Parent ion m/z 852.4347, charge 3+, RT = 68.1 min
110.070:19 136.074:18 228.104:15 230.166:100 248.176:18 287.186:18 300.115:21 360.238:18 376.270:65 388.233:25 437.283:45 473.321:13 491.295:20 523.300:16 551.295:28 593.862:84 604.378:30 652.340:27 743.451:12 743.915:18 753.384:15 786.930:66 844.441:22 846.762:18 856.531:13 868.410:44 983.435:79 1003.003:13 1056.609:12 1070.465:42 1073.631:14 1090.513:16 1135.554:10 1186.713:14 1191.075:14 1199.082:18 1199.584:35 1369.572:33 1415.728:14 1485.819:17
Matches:
1. [TMT6plex]-GTYTTDDSPSDIAEIRLDK[TMT6plex] (confidence 99%)
Modifications: a TMT 6/10/11-plex tag on the N-terminus and a TMT 6/10/11-plex tag on K19
Formula: C104[13C]8H181N25[15N]2O40
Precursor mass error: -13.5 ppm
Cleavages seen: 14 of 18
Neutral mass: 2554.282 Da
Residues whose order the peaks leave open: P9-D11, A13-E14, I15-R16
Annotated peaks: intact tag at 230.17 | y8++ at 593.86 | b7 at 983.44 | y12++ at 786.93 | y1 at 376.27 | y5++ at 437.28 | b6 at 868.41 | b8 at 1070.47 | b11 at 1369.57 | y3 at 604.38 | b3 at 551.30 | b4 at 652.34 | b2 at 388.23 | y13++ at 844.44 | internal-DSP at 300.12 | y2 at 491.30 | b1 at 287.19 | p-NH3+++ at 846.76 | Y immonium at 136.07 | a2 at 360.24 | y11 at 1485.82 | b18++ at 1090.51 | a3 at 523.30 | b5 at 753.38 | y8 at 1186.71 | y7 at 1073.63 | y16++ at 1003.00 | y5-NH3 at 856.53 | y4-NH3 at 743.45 | y7-NH3 at 1056.61

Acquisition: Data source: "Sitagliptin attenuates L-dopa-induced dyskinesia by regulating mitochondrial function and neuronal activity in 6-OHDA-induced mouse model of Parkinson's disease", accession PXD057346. Source species: Mus musculus. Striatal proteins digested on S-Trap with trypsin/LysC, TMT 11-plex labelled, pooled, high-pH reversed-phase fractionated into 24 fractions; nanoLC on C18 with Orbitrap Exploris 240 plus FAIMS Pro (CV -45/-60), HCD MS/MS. Recorded for this sample: run type: fraction series; material: striatum; mixed conditions: vehicle + L-dopa and sitagliptin + L-dopa; fraction: fraction 11. The digest was prepared with trypsin. Instrument: Orbitrap Exploris 240; fragmentation: HCD.